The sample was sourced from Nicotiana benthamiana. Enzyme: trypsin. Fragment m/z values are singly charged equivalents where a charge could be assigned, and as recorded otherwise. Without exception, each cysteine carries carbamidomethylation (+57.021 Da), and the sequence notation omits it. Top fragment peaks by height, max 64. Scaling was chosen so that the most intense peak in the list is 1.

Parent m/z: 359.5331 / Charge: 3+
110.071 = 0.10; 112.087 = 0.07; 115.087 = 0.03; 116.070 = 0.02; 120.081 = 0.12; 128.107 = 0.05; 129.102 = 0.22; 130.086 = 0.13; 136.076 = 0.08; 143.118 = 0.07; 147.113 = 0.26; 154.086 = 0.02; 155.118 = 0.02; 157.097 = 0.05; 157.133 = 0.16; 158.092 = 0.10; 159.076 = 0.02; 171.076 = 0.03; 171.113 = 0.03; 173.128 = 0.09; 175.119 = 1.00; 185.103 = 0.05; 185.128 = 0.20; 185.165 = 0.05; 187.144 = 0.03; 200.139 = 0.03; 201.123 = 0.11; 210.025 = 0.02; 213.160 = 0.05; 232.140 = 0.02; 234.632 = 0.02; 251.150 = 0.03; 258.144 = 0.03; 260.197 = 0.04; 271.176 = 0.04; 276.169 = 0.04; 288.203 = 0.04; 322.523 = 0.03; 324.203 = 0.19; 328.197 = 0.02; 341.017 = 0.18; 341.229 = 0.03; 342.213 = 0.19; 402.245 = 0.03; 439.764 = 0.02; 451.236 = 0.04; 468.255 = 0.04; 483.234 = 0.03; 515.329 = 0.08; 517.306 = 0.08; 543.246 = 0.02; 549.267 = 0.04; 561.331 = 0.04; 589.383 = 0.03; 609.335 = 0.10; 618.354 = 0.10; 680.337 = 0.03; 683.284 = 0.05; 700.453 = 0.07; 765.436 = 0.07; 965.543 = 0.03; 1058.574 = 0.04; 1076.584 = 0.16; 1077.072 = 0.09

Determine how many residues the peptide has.
Peptide length = 9 residues.

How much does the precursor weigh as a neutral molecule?
1075.577 Da; that is (m/z − 1.00728) times 3.

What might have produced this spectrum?
(pyro)-QSLRPDHIK, 99%

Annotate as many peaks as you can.
m/z 147.113: y(1)
m/z 129.102: y(1)-18
m/z 1076.584: parent
m/z 130.086: y(1)-17
m/z 110.071: imm. H
m/z 609.335: y(5)
m/z 765.436: y(6)
m/z 112.087: imm. R-17
m/z 260.197: y(2)
m/z 468.255: b(4)
m/z 965.543: y(8)
m/z 680.337: b(6)
m/z 171.076: a(2)
m/z 322.523: y(8)(3+)
m/z 234.632: b(4)(2+)
m/z 439.764: y(7)(2+)